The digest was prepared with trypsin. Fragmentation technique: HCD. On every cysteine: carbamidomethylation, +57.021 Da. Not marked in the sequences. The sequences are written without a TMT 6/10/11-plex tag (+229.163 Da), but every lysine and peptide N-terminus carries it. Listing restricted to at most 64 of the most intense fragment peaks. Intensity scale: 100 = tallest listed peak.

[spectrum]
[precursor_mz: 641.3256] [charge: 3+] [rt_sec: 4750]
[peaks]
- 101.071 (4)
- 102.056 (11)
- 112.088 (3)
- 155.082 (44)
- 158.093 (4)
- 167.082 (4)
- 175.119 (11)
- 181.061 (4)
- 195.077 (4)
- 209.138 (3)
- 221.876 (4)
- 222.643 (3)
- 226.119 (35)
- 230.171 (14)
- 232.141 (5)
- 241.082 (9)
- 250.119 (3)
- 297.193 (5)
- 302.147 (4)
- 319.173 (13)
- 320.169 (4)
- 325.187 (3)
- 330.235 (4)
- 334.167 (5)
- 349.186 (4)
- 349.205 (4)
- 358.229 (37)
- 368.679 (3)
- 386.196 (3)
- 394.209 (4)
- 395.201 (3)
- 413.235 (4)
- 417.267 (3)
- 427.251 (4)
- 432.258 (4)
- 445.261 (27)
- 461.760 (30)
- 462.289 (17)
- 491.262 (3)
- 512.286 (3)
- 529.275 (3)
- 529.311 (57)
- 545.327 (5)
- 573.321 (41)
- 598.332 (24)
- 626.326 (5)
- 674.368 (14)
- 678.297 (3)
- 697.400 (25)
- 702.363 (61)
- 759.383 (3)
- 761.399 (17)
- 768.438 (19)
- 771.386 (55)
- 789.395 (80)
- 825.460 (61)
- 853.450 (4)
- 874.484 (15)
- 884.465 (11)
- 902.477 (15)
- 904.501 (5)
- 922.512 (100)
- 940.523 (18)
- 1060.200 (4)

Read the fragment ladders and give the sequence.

Charge 3+ and m/z 641.3256 put the neutral mass of the precursor at 1920.955 Da.

From a start of water plus a proton (19.018), the y ions read from the C-terminal end:
y1 175.119: +156.101 = R
y2 232.141: +57.022 = G
y3 319.173: +87.032 = S
y4 432.258: +113.085 = L/I
y5 529.311: +97.053 = P
How far from the last y ion to MH+? 1392.65 = a gap, left open

Starting from a proton (1.007), the b series reads from the N-terminus:
b1 358.229: +357.222 = Q with the terminal +229.16
b2 445.261: +87.032 = S
b3 573.321: +128.060 = Q
b4 702.363: +129.042 = E
b5 789.395: +87.032 = S
b6 902.477: +113.082 = L/I

Across the two ladders, b 902.477 to the complement of y 529.311: 491.18 = a gap, left open

Putting the steps together: QSQESL[gap 491.18]PLSGR. This is not a full sequence. L = Leu or Ile.

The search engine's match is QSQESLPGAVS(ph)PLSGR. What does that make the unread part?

491.18 = PGAVS(ph) (calculated 491.178)
The whole peptide comes to 1920.951 Da, against 1920.955 measured.

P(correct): 0.99
Matched peaks: 101.07 [Q immonium], 102.06 [E immonium], 112.09 [R-NH3 immonium], 155.08 [internal PG], 158.09 [y1-NH3], 175.12 [y1], 226.12 [internal PGA], 230.17 [tag ion], 232.14 [y2], 302.15 [y3-NH3], 319.17 [y3], 325.19 [internal PGAV], 330.24 [a1], 349.21 [y7-H3PO4++], 358.23 [b1], 413.24 [y9-H3PO4++], 417.27 [a2], 427.25 [b2-H2O], 432.26 [y4], 445.26 [b2], 461.76 [y10-H3PO4++], 512.29 [y5-NH3], 529.31 [y5], 545.33 [a3], 573.32 [b3], 598.33 [y6-H3PO4], 674.37 [a4], 678.30 [y6-H2O], 697.40 [y7-H3PO4], 702.36 [b4], 761.40 [a5], 768.44 [y8-H3PO4], 771.39 [b5-H2O], 789.40 [b5], 825.46 [y9-H3PO4], 874.48 [a6], 884.47 [b6-H2O], 902.48 [b6], 922.51 [y10-H3PO4]